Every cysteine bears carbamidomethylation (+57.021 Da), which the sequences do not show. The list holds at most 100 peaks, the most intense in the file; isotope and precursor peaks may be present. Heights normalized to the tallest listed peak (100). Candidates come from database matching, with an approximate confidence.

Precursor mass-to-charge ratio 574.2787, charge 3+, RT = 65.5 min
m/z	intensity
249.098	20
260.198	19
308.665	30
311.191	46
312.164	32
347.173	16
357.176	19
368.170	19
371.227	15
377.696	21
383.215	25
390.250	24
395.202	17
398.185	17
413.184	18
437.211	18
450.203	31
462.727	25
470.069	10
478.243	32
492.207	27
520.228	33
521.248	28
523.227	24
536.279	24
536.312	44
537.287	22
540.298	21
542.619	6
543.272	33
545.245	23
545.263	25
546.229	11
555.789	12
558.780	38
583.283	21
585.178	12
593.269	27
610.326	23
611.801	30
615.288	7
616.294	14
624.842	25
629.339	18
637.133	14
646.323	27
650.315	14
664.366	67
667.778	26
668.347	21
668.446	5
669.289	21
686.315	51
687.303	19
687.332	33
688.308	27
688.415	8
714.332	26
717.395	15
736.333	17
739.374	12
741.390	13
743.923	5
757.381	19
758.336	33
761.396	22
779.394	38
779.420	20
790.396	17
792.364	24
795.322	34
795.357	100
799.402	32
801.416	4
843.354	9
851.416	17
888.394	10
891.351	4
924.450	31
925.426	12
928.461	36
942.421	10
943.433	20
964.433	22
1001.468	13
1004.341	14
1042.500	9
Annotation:
260.198 → y2 +IK
536.312 → y4 +FE
664.366 → y5 +Q
779.394 → y6 +D
521.248 → y8 2+ +DF
795.357 → b8
398.185 → b8 2+
942.421 → b9 +F
593.269 → b11 2+ +DQ
371.227 → y3-H2O
761.396 → y6-H2O
520.228 → b10-H2O 2+
395.202 → int(SGLH)
437.211 → int(GLHE)
Proposed peptide: GSGLHEVDFDQFEIK (confidence 0.90)
PTMs: none; Formula: C77H113N19O26; Theoretical neutral mass: 1719.8104 Da; Error: +2.2 ppm; Matched intensity: 23%; Cleavages seen: 6 of 14; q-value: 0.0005

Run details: Taxonomy: Flavobacterium johnsoniae. The proteins were cleaved with trypsin. Acquisition was done on timsTOF Pro.